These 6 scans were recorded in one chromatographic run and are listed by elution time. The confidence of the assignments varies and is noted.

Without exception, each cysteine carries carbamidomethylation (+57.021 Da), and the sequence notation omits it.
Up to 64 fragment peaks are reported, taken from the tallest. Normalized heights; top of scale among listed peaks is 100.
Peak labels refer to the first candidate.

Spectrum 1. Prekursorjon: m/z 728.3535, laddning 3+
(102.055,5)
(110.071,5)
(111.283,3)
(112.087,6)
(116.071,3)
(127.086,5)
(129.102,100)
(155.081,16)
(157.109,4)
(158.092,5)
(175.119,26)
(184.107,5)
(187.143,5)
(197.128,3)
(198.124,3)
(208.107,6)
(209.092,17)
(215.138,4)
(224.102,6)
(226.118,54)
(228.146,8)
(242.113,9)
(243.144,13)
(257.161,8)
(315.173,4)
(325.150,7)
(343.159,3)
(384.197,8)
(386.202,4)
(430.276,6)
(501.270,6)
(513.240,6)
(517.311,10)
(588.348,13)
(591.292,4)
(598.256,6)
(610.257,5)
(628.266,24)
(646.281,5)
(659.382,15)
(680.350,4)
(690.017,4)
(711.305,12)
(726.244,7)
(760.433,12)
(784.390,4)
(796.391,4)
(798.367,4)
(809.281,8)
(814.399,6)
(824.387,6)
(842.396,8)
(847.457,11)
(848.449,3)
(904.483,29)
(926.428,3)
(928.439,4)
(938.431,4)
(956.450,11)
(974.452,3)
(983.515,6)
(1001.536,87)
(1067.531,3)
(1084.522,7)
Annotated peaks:
  102.055 Imm-E
  112.087 Imm-R-NH3
  127.086 int. PG-CO
  155.081 int. PG
  157.109 y_1-H2O
  158.092 b_3++
  175.119 y_1
  187.143 int. TL-CO
  197.128 int. TL-H2O
  215.138 int. TL
  224.102 int. PGS-H2O
  228.146 b_2
  242.113 int. PGS
  243.144 int. NK
  257.161 y_2-NH3
  315.173 b_3
  343.159 int. PGST
  384.197 b_4-H3PO4
  430.276 y_4
  501.270 y_11++
  513.240 b_5-H3PO4
  517.311 y_5
  588.348 y_6
  591.292 b_11-H3PO4++
  628.266 b_6-H3PO4
  659.382 y_7
  726.244 b_6
  760.433 y_8
  798.367 b_15++
  809.281 b_7-H2O
  842.396 b_8-H3PO4
  847.457 y_9
  904.483 y_10
  926.428 y_18-NH3++
  956.450 b_9-H3PO4
  983.515 y_11-H2O
  1001.536 y_11
  1084.522 b_10-H3PO4
Peptide matches:
1. RASS(ph)EDTLNKPGSTAASGVVR [0.60]
2. RAS(ph)SEDTLNKPGSTAASGVVR [0.35]
The peaks do not settle the modification site.
From protein: Cytospin-B (SPECC1, Q5M775)
Precursor neutral mass: 2182.039 Da

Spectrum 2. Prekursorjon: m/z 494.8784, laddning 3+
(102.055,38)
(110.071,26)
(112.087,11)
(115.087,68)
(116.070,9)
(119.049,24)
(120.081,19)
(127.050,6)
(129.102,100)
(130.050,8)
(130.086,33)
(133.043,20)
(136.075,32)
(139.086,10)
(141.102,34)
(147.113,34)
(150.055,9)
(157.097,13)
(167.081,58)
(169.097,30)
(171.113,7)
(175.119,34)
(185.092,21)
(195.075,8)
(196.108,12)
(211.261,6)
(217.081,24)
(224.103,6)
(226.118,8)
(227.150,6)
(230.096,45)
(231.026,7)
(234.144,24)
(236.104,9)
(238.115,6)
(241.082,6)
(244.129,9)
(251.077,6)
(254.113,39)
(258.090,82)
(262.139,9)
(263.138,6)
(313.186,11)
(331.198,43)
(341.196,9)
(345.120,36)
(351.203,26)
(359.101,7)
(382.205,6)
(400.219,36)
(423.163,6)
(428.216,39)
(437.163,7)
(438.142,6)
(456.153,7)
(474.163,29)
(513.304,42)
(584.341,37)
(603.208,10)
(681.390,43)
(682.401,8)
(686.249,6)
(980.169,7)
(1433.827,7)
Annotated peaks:
  102.055 Imm-E
  129.102 y_1-H2O
  130.086 y_1-NH3
  133.043 Imm-C(cam)
  147.113 y_1
  157.097 y_3-H2O++
  230.096 a_2
  234.144 y_2
  258.090 b_2
  313.186 y_3-H2O
  331.198 y_3
  341.196 y_7-H3PO4++
  345.120 b_3
  400.219 y_4-H3PO4
  456.153 b_4-H2O
  474.163 b_4
  513.304 y_5-H3PO4
  584.341 y_6-H3PO4
  603.208 b_5
  681.390 y_7-H3PO4
  686.249 b_6-H2O
Peptide matches:
1. PCSEETPAIS(ph)PSK [0.99]
PTMs: phosphorylation on S10
From protein: Isoform 2 of Deoxyuridine 5'-triphosphate nucleotidohydrolase, mitochondrial (DUT, P33316-2)
Precursor neutral mass: 1481.613 Da

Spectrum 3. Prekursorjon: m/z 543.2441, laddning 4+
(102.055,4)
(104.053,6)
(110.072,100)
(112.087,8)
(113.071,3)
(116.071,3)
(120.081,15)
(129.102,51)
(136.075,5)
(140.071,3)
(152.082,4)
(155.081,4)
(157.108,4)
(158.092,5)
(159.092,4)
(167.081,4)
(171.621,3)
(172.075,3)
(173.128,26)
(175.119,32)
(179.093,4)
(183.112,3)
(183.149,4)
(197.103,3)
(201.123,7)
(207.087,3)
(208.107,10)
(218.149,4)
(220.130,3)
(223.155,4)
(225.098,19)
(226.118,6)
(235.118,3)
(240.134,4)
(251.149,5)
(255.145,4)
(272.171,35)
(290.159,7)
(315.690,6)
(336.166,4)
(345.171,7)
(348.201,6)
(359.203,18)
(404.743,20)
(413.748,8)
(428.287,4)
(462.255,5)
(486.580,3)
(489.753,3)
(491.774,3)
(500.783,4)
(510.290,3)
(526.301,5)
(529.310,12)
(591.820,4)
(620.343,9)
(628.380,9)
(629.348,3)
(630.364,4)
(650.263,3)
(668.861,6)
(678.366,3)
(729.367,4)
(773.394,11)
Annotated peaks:
  104.053 Imm-M
  110.072 Imm-H
  112.087 Imm-R-NH3
  155.081 int. PG
  157.108 y_1-H2O
  158.092 y_1-NH3
  173.128 int. SL-CO
  175.119 y_1
  183.112 int. SL-H2O
  197.103 a_2
  201.123 int. SL
  207.087 b_2-H2O
  225.098 b_2
  348.201 y_6-H3PO4++
  359.203 y_3
  404.743 y_7-H3PO4++
  462.255 y_8-H3PO4++
  526.301 y_9-H3PO4++
  591.820 y_10-H3PO4++
  620.343 y_11-H3PO4++
  668.861 y_12-H3PO4++
Peptide matches:
1. HSLSGSS(ph)PGMKDIPRT(ph)PSR [0.60]
2. HSLS(ph)GSSPGMKDIPRT(ph)PSR [0.15]
3. HSLSGS(ph)SPGMKDIPRT(ph)PSR [0.15]
The peaks do not settle the modification site.
From protein: Serine/arginine repetitive matrix protein 2 (SRRM2, Q9UQ35)
Precursor neutral mass: 2168.947 Da

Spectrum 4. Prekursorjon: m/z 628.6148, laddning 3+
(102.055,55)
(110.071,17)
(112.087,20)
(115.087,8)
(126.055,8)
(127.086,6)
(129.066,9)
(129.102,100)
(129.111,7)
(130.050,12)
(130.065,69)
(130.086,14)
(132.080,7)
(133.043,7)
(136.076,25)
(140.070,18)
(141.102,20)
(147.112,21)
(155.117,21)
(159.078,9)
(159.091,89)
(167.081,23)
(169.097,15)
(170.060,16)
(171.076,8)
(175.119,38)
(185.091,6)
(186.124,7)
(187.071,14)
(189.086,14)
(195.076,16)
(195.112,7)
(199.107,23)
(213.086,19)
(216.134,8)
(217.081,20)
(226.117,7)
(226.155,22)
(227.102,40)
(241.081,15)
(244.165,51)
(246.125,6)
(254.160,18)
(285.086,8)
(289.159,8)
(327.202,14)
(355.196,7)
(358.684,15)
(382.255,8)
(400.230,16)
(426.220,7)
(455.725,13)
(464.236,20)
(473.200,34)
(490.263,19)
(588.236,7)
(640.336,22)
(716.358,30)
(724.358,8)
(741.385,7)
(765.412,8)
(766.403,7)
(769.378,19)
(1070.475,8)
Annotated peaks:
  102.055 Imm-E
  112.087 Imm-R-NH3
  129.102 y_1-H2O
  129.111 a_1
  130.086 y_1-NH3
  136.076 Imm-Y
  147.112 y_1
  159.091 Imm-W
  226.155 y_2-H2O
  244.165 y_2
  254.160 b_2
  327.202 y_3-H3PO4
  355.196 int. PKE
  358.684 y_6-H3PO4++
  382.255 b_3
  490.263 y_4-H3PO4
  588.236 y_4
  640.336 b_5
  716.358 y_6-H3PO4
  741.385 a_6
  769.378 b_6
  1070.475 b_8
Peptide matches:
1. RPKEEEWDPEYT(ph)PK [0.99]
PTMs: phosphorylation on T12
From protein: Bcl-2-associated transcription factor 1 (BCLAF1, Q9NYF8)
Precursor neutral mass: 1882.823 Da

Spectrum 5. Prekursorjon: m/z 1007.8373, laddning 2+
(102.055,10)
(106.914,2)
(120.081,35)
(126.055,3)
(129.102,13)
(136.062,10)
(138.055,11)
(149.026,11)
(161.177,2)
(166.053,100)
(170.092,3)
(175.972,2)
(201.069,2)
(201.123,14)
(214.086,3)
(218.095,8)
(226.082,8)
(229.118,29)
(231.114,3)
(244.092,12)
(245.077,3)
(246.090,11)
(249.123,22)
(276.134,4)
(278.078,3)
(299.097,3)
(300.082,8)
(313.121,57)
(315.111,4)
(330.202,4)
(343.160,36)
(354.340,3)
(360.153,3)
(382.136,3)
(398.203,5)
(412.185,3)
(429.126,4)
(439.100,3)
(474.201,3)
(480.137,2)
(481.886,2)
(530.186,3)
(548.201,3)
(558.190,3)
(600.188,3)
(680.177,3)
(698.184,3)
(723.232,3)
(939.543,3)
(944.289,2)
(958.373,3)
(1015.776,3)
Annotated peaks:
  102.055 Imm-E
  120.081 Imm-F
  166.053 y_1
  201.123 a_2
  218.095 int. NM-CO
  226.082 int. EN-H2O
  229.118 b_2
  244.092 int. EN
  245.077 int. DE
  246.090 int. NM
  249.123 y_2-CH4SO
  313.121 y_2
  343.160 b_3
  474.201 b_4
Peptide matches:
1. VENMSSNQDGNDS(ph)DEFM(ox) [0.55]
2. VENMSS(ph)NQDGNDSDEFM(ox) [0.20]
3. VENMS(ph)SNQDGNDSDEFM(ox) [0.10]
The peaks do not settle the modification site.
From protein: Coiled-coil domain-containing protein 25 (CCDC25, Q86WR0)
Precursor neutral mass: 2013.660 Da

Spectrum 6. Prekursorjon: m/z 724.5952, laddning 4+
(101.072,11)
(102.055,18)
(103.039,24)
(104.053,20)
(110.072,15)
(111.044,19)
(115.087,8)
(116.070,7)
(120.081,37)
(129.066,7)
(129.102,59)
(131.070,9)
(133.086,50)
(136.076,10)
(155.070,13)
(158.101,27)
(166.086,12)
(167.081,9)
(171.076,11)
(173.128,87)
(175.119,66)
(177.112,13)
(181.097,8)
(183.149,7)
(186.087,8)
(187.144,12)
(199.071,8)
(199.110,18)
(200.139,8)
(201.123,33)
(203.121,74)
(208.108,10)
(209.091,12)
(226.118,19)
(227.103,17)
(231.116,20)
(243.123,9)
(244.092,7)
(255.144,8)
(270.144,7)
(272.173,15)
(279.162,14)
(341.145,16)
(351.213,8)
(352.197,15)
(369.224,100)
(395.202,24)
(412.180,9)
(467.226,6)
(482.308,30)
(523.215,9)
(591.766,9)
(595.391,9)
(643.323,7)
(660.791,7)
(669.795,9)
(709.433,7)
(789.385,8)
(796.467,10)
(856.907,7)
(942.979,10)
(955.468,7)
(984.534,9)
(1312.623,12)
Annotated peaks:
  173.128 a_2
  175.119 y_1
  201.123 b_2
  255.144 y_2-NH3
  270.144 b_3-H2O
  272.173 y_2
  351.213 y_3-H2O
  352.197 y_3-NH3
  369.224 y_3
  482.308 y_4
  595.391 y_5
  709.433 y_6
  796.467 y_7
Peptide matches:
1. TVSS(ph)PPTS(ph)PRPGSAATVSASTSNIIPPR [0.20]
2. TVS(ph)S(ph)PPTSPRPGSAATVSASTSNIIPPR [0.10]
3. TVS(ph)SPPTS(ph)PRPGSAATVSASTSNIIPPR [0.10]
4. TVSS(ph)PPTSPRPGS(ph)AATVSASTSNIIPPR [0.05]
The peaks do not settle the modification site.
Precursor neutral mass: 2894.352 Da

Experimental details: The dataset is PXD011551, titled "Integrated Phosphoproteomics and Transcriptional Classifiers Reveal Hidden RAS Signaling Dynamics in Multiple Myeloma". Biological source: Homo sapiens. The sample: health: multiple myeloma; strain: MM.1S; extract: phosphopeptide enrichment (Fe3+-IMAC). The peptides result from digestion with trypsin. Fragmentation: HCD; instrument: Q Exactive Plus.